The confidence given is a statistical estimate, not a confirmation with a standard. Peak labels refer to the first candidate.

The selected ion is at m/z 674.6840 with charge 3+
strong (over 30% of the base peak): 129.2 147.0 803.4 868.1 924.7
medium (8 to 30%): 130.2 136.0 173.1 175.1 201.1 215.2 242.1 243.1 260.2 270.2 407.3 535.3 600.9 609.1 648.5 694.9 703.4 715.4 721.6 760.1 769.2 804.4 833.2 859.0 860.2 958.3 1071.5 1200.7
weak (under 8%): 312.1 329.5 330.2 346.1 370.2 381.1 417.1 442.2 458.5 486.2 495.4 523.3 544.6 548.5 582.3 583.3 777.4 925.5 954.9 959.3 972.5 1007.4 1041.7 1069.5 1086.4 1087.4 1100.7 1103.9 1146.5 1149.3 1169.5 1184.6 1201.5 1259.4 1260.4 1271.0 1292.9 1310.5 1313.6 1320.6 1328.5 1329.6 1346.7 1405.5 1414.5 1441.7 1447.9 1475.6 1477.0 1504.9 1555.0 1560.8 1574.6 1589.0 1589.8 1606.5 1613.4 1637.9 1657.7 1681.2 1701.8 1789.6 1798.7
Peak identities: y2 260.2, y3 407.3, y4 535.3, y5 648.5, y8 1007.4, y11^2 703.4, y12^2 760.1, y13^2 803.4, y14^2 868.1, y15^2 924.7, b2 175.1, b4 417.1, y1-H2O 129.2, y2-H2O 242.1, y14-H2O^2 859.0, b3-H2O 270.2, b5-H2O 486.2, y1 or a2 147.0
Best match: SSIESLLREEDDLQFLK 99%
Modifications: none; Elemental formula: C88H144N22O32; Theoretical neutral mass: 2021.0317 Da; Precursor mass error: -0.8 ppm; Cleavages seen: 10 of 16; From protein: E3 ubiquitin/ISG15 ligase TRIM25 isoform X1 (trim25.S, A0A1L8END8); Protein positions: 293-309; Neutral mass: 2021.030 Da; Stretches of unproven order: L7-E9, E10-D12, L16-K17

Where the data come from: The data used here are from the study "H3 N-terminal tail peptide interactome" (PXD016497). The analysed material came from Xenopus laevis. Recorded for this sample: material: egg extract; extract: biotinylated H3.3 N-terminal tail peptide pull-down, streptavidin beads. The digestion used trypsin. Instrument: Orbitrap Fusion, HCD. Fragments were measured at unit resolution, so match them within 0.5 m/z.